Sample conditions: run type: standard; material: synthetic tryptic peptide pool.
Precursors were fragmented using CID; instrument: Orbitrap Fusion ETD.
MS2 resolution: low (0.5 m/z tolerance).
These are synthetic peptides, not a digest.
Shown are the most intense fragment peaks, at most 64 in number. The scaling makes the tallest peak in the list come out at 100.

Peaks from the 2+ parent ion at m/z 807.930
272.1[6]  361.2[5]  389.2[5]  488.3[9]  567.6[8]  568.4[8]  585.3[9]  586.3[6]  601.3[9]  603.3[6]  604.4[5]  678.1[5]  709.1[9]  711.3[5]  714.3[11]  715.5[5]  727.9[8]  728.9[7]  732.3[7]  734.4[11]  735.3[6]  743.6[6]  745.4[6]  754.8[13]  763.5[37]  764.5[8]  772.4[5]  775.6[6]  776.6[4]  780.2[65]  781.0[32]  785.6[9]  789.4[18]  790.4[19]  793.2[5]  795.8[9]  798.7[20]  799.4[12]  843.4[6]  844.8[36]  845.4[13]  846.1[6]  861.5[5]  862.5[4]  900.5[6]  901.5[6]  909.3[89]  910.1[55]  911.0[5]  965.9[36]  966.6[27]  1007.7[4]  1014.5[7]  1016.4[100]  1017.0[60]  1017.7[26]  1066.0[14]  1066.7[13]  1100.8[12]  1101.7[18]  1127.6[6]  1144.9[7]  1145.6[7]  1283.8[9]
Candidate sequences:
#1 VVTSGEQEAILRGNAA | 0.75
#2 something unlisted | 0.25
Measured neutral mass: 1613.845 Da
Matched peaks:
272.1  a3
488.3  y5
601.3  y6
709.1  y14^2+
714.3  y7
715.5  y7 M+1
727.9  b14^2+
763.5  b15^2+
785.6  y8
798.7  precursor-18^2+
901.5  b9
1014.5  b10
1127.6  b11
1283.8  b12